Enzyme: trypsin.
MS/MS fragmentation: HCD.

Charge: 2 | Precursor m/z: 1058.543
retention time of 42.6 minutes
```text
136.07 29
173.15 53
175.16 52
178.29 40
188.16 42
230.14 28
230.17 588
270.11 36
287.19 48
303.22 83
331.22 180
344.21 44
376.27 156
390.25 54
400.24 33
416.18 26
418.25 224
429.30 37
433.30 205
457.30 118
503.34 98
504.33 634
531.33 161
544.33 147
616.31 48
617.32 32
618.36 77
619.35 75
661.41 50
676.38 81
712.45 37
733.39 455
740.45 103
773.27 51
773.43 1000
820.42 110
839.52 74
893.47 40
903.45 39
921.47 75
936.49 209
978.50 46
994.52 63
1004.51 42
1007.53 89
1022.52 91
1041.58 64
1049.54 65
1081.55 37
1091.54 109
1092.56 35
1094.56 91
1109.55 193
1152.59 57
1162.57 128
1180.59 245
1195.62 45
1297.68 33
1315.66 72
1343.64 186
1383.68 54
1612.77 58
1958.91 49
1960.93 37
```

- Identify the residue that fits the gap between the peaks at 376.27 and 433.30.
  The spacing comes out at 57.03. That corresponds to glycine (G), residue mass 57.02.

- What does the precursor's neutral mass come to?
  Multiplying (m/z − 1.00728) by 2 gives a neutral mass of 2115.071 Da.

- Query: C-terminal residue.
  Lysine (K).

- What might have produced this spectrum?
  (+229.16)-TSLSDSTTSAYPGDAGK(+229.16)
How sure: 99%
Other possibilities: n/a

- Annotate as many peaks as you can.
  immonium Y at 136.07 | intact tag at 230.17 | internal PGD at 270.11 | a1 at 303.22 | b1 at 331.22 | y1 at 376.27 | a2 at 390.25 | b2-H2O at 400.24 | b2 at 418.25 | y2 at 433.30 | a3 at 503.34 | y3 at 504.33 | b3 at 531.33 | b4 at 618.36 | y5 at 676.38 | b5 at 733.39 | y6 at 773.43 | b6 at 820.42 | a7 at 893.47 | b7 at 921.47 | y7 at 936.49 | a8 at 994.52 | b8-H2O at 1004.51 | y8 at 1007.53 | b8 at 1022.52 | p-H2O++ at 1049.54 | a9 at 1081.55 | b9-H2O at 1091.54 | y9 at 1094.56 | b9 at 1109.55 | a10 at 1152.59 | b10-H2O at 1162.57 | b10 at 1180.59 | y10 at 1195.62 | a11 at 1315.66 | b11 at 1343.64 | y12 at 1383.68 | b14 at 1612.77

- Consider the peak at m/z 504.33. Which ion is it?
  Peak m/z 504.33 -> y3: the last 3 residues (AGK), charge 1+.

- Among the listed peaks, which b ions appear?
  b1, b2, b3, b4, b5, b6, b7, b8, b9, b10, b11 and b14.

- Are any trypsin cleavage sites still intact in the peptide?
  None present.

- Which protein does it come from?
  Rab3 GTPase-activating protein catalytic subunit (Rab3gap1, Q80UJ7, Mus musculus), residues 535 to 551.